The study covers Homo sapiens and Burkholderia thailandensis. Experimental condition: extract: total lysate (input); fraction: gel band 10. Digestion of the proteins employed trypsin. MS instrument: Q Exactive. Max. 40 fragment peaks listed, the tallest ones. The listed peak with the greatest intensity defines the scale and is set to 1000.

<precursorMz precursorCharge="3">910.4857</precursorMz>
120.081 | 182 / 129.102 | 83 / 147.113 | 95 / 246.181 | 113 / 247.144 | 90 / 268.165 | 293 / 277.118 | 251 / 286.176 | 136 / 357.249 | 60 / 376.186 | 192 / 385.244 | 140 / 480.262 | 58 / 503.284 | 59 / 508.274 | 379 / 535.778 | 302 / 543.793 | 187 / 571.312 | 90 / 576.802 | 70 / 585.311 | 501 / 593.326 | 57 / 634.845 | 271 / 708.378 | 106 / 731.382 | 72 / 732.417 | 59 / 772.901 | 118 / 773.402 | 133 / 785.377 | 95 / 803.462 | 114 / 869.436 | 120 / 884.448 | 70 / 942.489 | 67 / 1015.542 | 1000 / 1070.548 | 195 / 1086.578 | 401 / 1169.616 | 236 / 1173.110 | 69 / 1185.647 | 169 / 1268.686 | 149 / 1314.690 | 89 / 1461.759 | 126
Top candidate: ATLVADKNEQVVFEVAPDATKQEVK
Match probability: 0.99
Next best: n/a
PTMs: none | Calculated mass: 2728.4283 Da | Matched intensity: 94% | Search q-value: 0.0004 | Protein: Large ribosomal subunit protein uL23 (rplW, Q2SU29) | Location: 24-48 | Species: Burkholderia thailandensis
Annotated peaks: y9 (1015.542), b11++ (585.311), y10 (1086.578), y9++ (508.274), b10++ (535.778), b3-H2O (268.165), b12++ (634.845), internal FE (277.118), b11 (1169.616), b10 (1070.548), internal VFE (376.186), y10++ (543.793), Imm-F (120.081), y11 (1185.647), b12 (1268.686), b4 (385.244), b3 (286.176), b14++ isotope (773.402), y13 (1461.759), b14++ (772.901), y7 (803.462), y2 (246.181), b13++ (708.378), y1 (147.113), internal VF (247.144), b6 (571.312), y12 (1314.690), y1-H2O (129.102), y13++ (731.382), b11-NH3++ (576.802), y21++ (1173.110), b9 (942.489), a4 (357.249), y4 (503.284), y11++ (593.326)